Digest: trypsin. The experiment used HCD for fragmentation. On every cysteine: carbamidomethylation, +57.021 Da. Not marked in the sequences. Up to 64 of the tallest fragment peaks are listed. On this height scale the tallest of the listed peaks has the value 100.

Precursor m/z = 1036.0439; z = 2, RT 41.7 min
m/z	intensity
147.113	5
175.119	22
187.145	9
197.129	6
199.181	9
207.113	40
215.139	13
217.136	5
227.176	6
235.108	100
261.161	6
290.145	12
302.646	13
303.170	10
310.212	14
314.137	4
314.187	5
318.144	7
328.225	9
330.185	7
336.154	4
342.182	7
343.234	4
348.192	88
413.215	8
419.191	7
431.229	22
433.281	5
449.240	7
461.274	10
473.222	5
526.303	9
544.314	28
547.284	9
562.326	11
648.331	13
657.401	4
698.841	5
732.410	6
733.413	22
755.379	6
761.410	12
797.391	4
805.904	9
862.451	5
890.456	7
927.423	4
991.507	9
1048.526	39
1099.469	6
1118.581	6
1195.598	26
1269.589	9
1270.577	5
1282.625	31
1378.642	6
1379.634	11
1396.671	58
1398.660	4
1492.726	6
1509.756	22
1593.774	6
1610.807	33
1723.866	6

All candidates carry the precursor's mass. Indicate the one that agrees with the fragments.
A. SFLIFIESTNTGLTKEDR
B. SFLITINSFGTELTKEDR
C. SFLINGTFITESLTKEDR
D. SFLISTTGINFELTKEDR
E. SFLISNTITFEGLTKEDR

B: SFLITINSFGTELTKEDR.

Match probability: 0.99
Annotation: 175.119 -> y1, 187.145 -> int(IT-CO), 197.129 -> int(IT-H2O), 199.181 -> int(LI-CO), 207.113 -> a2, 215.139 -> int(IT), 227.176 -> int(LI), 235.108 -> b2, 261.161 -> int(FL), 290.145 -> y2, 310.212 -> int(LIT-H2O), 328.225 -> int(LIT), 330.185 -> b3-H2O, 343.234 -> int(LTK), 348.192 -> b3, 419.191 -> y3, 433.281 -> a4, 461.274 -> b4, 544.314 -> b5-H2O, 547.284 -> y4, 562.326 -> b5, 648.331 -> y5, 657.401 -> b6-H2O, 698.841 -> y12++, 755.379 -> y13++, 761.410 -> y6, 797.391 -> y14-NH3++, 805.904 -> y14++, 862.451 -> y15++, 890.456 -> y7, 991.507 -> y8, 1048.526 -> y9, 1195.598 -> y10, 1282.625 -> y11, 1378.642 -> y12-H2O, 1379.634 -> y12-NH3, 1396.671 -> y12, 1492.726 -> y13-NH3, 1509.756 -> y13, 1593.774 -> y14-NH3, 1610.807 -> y14, 1723.866 -> y15